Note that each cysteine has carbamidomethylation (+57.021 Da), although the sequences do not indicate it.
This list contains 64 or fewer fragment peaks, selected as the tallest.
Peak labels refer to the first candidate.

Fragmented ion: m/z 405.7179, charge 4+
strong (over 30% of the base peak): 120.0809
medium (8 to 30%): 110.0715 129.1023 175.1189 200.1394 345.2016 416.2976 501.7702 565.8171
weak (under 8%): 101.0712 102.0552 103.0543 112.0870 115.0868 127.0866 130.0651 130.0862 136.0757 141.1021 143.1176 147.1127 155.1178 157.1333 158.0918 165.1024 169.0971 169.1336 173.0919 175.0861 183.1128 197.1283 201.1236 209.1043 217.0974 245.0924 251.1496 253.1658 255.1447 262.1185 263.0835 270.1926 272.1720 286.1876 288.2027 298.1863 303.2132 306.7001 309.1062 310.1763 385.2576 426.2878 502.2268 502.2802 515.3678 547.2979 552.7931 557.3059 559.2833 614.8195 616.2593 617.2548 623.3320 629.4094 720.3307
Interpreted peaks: 147.11 y1 +K | 303.21 y2 +R | 416.30 y3 +I | 515.37 y4 +V | 629.41 y5 +N | 565.82 y9²⁺ | 623.33 y10²⁺ +D | 262.12 b2 +FN | 129.10 y1-H2O | 130.09 y1-NH3 | 286.19 y2-NH3 | 200.14 y3-NH3²⁺ | 557.31 y9-NH3²⁺ | 614.82 y10-NH3²⁺ | 245.09 b2-NH3 | 270.19 internal IR | 502.23 internal DTRE | 102.06 imm(E) | 112.09 imm(R-NH3) | 120.08 imm(F)
Top hit: FNLDTREDNVIRK (secure, 99%)
Theoretical neutral mass: 1618.8427 Da | Explained intensity: 57% | Bonds covered: 8 of 12 | Protein match: Integrin alpha-6 (ITGA6, P23229) | Protein positions: 24-36 | Measured neutral mass: 1618.842 Da | Residues whose order the peaks leave open: F1-N2, T5-D8

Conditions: Organism: Homo sapiens. Tandem mass spectra were obtained by HCD.